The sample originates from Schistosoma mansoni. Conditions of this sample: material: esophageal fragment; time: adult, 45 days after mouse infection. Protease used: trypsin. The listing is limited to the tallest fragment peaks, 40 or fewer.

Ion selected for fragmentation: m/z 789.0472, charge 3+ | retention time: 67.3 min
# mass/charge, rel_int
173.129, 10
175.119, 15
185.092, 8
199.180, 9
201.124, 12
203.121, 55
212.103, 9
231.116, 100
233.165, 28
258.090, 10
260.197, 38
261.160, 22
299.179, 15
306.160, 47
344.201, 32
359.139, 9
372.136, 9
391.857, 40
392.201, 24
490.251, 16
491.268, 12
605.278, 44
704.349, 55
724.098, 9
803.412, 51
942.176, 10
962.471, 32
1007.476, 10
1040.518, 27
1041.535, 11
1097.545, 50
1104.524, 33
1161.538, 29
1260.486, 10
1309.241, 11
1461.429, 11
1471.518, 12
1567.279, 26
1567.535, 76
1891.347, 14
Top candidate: VMLFLGGPC(+57.02)TQGPGM(+15.99)VVDDDLK
ID confidence: 99%
Competing matches: none found
Mods: carbamidomethylation on C9 and oxidation on M15; Formula: C102H165N25O33S3; Error: +1.4 ppm; Matched intensity: 61%; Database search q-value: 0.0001
Explained peaks: {"260.197": "y2", "490.251": "y4", "605.278": "y5", "704.349": "y6", "803.412": "y7", "1007.476": "y9", "1104.524": "y10", "1161.538": "y11", "231.116": "b2", "344.201": "b3", "491.268": "b4", "1097.545": "y11-CH4SO", "203.121": "a2", "212.103": "GGP internal", "233.165": "LF-CO internal", "258.090": "PC(+57.02) internal", "261.160": "LF internal", "359.139": "PC(+57.02)T internal", "372.136": "GGPC(+57.02) internal", "392.201": "MLF internal"}